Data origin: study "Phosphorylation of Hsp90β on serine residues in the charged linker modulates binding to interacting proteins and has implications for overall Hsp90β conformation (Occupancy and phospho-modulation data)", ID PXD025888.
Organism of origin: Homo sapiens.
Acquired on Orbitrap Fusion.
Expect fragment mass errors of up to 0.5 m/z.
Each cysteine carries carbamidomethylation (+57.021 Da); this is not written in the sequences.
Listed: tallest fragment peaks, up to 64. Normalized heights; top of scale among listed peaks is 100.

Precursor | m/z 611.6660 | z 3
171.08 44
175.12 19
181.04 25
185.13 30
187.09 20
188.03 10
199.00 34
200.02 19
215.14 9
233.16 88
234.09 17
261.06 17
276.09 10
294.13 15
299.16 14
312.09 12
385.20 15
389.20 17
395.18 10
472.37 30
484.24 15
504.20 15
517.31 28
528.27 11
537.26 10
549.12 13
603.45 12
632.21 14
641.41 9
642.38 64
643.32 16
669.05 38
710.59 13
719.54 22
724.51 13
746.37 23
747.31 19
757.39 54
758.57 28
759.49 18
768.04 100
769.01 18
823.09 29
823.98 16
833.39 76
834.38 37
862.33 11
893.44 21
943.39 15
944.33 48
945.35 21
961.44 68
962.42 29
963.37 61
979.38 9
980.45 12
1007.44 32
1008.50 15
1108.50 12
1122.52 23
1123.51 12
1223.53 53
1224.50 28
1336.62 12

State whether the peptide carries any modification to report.
Yes, it carries a heavy SILAC label on K10 and a heavy SILAC label on R17.

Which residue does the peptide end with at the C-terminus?
Arginine, written R.

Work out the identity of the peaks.
171.08 b2; 185.13 y1; 299.16 b3; 385.20 y3; 484.24 y4; 504.20 y9^2; 603.45 y11-H2O^2; 642.38 y6; 643.32 y6 iso1; 669.05 y12^2; 719.54 y13^2; 757.39 y7; 758.57 y7 iso1; 768.04 y14^2; 823.09 y15-H2O^2; 893.44 y8; 1007.44 y9; 1008.50 y9 iso1; 1122.52 y10; 1123.51 y10 iso1; 1223.53 y11; 1224.50 y11 iso1; 1336.62 y12

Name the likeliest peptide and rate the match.
VAQPTITDNK(+8.01)DGTVTVR(+10.01)
Match confidence: 99%

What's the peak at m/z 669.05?
m/z 669.05 = y12^2; the last 12 residues (ITDNKDGTVTVR), charge 2+.

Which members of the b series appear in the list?
b2 and b3.

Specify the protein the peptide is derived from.
Filamin-A (FLNA, P21333), residues 1815 to 1831.